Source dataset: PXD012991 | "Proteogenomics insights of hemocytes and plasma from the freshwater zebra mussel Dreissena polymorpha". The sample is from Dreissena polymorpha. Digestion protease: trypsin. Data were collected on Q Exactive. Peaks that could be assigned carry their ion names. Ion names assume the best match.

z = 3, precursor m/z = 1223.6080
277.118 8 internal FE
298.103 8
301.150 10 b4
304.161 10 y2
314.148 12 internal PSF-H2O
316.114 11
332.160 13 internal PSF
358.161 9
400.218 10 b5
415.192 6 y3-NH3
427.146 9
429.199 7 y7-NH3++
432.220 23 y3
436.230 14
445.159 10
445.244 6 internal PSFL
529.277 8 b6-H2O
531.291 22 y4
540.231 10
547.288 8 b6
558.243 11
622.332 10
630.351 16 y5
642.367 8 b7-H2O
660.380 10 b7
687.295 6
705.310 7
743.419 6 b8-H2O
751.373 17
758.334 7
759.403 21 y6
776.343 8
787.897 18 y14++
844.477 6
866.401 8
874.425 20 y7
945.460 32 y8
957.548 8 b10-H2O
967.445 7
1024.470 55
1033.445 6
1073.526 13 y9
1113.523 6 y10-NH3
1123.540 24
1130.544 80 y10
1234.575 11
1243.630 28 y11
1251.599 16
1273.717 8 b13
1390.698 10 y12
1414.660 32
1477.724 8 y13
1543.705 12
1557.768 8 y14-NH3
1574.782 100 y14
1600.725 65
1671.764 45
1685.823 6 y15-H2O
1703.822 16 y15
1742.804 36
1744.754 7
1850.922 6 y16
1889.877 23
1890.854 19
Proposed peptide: ATGAVFITTLANLEGEETFEPSFLGQADEVVQER (confident, 99%)
Mods: none
Chemical formula: C162H250N40O57
Precursor mass error: +3.5 ppm
Bond coverage: 20 of 33
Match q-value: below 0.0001
Organism: Dreissena polymorpha
Further peaks fit a co-eluting peptide: EADELFAAGEYQVGTDESVFNR/2 at m/z 1224.05, with 316.114 b3, 436.230 y3, 445.159 b4, 558.243 b5, 622.332 y5, 705.310 b6, 751.373 y6, 776.343 b7, 866.401 y7, 967.445 y8, 1024.470 y9, 1033.445 b10, 1123.540 y10, 1251.599 y11, 1414.660 y12, 1543.705 y13, 1600.725 y14, 1671.764 y15, 1742.804 y16, 1889.877 y17